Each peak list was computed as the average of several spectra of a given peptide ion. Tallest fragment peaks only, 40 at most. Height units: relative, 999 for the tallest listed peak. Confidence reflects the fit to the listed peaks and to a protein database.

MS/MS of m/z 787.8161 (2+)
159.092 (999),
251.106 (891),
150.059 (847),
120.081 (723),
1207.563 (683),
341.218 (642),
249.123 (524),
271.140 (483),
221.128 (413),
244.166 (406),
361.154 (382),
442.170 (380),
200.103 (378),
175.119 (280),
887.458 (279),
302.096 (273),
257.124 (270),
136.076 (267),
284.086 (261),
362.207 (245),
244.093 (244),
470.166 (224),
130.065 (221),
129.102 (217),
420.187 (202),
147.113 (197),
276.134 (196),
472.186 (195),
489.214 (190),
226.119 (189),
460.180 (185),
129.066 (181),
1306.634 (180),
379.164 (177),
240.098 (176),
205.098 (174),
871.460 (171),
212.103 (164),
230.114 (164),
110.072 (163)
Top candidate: EGDWSAMSGFQQTM
Estimated probability: 90%
Mods: none
Formula: C66H95N17O24S2
Intensity explained: 40%
From protein: Lactose operon repressor (lacI, P03023)
Position in protein: 217-230
Organism: Escherichia coli
Order not shown by the fragments: E1-D3, W4-Q11
Marked peaks:
* 150.06 = y(1)
* 251.11 = y(2)
* 379.16 = y(3)
* 302.10 = b(3)
* 361.15 = y(3)-H2O
* 489.21 = y(4)-H2O
* 284.09 = b(3)-H2O
* 470.17 = b(4)-H2O
* 420.19 = internal SGFQ
* 460.18 = internal DWSA
* 120.08 = imm(F)
* 159.09 = imm(W)

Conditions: Derived from Escherichia coli. Note that fragmentation was by HCD.